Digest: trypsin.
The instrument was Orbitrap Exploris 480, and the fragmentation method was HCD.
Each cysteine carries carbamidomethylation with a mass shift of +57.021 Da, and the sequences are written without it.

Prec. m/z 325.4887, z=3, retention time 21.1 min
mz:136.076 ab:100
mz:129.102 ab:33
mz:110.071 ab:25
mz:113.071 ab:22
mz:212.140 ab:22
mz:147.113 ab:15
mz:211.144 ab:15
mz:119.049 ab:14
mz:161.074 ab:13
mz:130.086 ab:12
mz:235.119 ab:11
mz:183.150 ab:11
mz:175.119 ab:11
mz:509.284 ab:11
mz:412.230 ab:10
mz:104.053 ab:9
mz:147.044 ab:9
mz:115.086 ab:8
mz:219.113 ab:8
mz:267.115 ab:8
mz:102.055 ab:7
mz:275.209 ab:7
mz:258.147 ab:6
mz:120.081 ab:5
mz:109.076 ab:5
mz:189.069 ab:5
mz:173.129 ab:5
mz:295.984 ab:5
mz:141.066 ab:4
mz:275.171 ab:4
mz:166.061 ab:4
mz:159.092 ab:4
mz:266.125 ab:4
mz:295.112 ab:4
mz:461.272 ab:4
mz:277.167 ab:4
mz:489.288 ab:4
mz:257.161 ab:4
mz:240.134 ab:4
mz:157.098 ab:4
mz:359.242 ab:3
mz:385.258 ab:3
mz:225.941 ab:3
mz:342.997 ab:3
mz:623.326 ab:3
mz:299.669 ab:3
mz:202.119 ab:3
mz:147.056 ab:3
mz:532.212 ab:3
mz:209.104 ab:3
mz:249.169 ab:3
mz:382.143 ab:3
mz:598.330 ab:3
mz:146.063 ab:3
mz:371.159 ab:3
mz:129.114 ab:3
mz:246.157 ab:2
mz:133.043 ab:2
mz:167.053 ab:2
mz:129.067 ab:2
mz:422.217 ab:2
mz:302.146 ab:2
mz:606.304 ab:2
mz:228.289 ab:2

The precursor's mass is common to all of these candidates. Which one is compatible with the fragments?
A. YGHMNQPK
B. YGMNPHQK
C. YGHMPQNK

B, sequence YGMNPHQK.

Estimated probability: 99%
Annotated peaks:
147.11  y1
275.17  y2
412.23  y3
509.28  y4
623.33  y5
129.10  y1-H2O
130.09  y1-NH3
257.16  y2-H2O
258.15  y2-NH3
606.30  y5-NH3
104.05  immonium M
110.07  immonium H
136.08  immonium Y